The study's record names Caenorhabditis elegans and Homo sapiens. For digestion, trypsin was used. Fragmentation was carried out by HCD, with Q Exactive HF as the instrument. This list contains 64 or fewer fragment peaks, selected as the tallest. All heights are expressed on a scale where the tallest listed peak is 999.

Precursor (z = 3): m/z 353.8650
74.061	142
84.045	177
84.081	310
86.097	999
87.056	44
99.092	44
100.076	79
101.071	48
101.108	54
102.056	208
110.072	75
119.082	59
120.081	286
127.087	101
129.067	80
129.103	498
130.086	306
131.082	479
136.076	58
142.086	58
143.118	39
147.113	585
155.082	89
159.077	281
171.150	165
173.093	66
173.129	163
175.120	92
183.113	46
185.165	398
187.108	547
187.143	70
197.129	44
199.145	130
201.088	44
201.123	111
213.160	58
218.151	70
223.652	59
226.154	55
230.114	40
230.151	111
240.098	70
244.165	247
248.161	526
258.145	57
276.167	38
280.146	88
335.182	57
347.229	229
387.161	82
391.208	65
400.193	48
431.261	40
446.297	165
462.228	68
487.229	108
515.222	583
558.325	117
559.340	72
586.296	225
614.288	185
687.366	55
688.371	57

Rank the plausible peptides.
DRDAGVVVTK
Estimated probability: 99%
Runners-up: none

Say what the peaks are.
147.113 -> y1, 515.222 -> b5, 248.161 -> y2, 129.103 -> y1-H2O, 84.081 -> imm K-NH3, 130.086 -> y1-NH3, 347.229 -> y3, 586.296 -> a6, 614.288 -> b6, 446.297 -> y4, 74.061 -> y1(2+), 230.151 -> y2-H2O, 487.229 -> a5, 387.161 -> b3, 223.652 -> y4(2+), 101.108 -> imm K, 400.193 -> RDAG internal

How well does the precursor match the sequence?
The mass error is +1.1 ppm, as the calculated m/z is 353.8646.